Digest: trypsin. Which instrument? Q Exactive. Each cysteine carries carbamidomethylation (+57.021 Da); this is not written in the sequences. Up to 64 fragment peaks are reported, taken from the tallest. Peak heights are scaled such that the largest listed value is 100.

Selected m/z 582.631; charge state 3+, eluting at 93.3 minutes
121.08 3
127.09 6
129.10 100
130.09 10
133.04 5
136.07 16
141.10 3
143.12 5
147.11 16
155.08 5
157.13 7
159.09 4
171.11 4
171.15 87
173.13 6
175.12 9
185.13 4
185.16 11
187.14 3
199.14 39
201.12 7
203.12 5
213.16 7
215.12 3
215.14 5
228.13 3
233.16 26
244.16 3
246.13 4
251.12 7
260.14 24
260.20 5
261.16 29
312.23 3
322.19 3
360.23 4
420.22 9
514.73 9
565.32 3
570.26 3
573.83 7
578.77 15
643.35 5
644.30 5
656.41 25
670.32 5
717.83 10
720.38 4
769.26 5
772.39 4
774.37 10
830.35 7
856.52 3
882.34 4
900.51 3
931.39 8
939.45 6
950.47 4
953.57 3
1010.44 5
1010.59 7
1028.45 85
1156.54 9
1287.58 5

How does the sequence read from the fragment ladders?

Neutral precursor mass: 1744.871 Da, from m/z 582.631 at charge 3+.

The y series is read from the C-terminus and starts from water plus a proton (19.018):
y1 147.11: +128.09 = K
y2 260.20: +113.09 = L/I
y3 420.22: +160.02 = C(+57.02)
y5 670.32: +250.10 = a mass that would fit S + Y
y6 830.35: +160.03 = C(+57.02)
y7 931.39: +101.04 = T
y8 1028.45: +97.06 = P
y9 1156.54: +128.09 = K
y10 1287.58: +131.04 = M
Beyond the last y ion, up to the whole peptide (MH+): 458.30 = residues left unassigned

b series, read from the N-terminus, beginning at a proton (1.007):
b2 199.14: +198.13 = tentatively V + V
b3 312.23: +113.09 = L/I

Joining the ladders at b 312.23 and y 1287.58: 147.08 = F

Putting the steps together: (198.13 Da)LFMKPTC(250.10 Da)CLK. This is not a full sequence. L stands for leucine or isoleucine, which have the same mass.

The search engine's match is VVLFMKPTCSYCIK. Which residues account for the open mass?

198.13: VV, 198.137 by calculation
250.10: SY, 250.095 by calculation
Calculated mass 1744.871 Da; observed 1744.871 Da.

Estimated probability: 99%
What each peak is:
129.10  y1-H2O
130.09  y1-NH3
133.04  immonium C(cam)
136.07  immonium Y
147.11  y1
171.15  a2
185.16  int. VL-CO
199.14  b2
213.16  int. VL
233.16  int. LF-CO
260.14  int. MK
260.20  y2
261.16  int. LF
312.23  b3
360.23  int. VLF
420.22  y3
514.73  y8++
570.26  y9-NH3++
578.77  y9++
644.30  y10++
670.32  y5
717.83  y11++
769.26  int. PTCSYC
774.37  y12++
830.35  y6
931.39  y7
1010.44  y8-H2O
1028.45  y8
1156.54  y9
1287.58  y10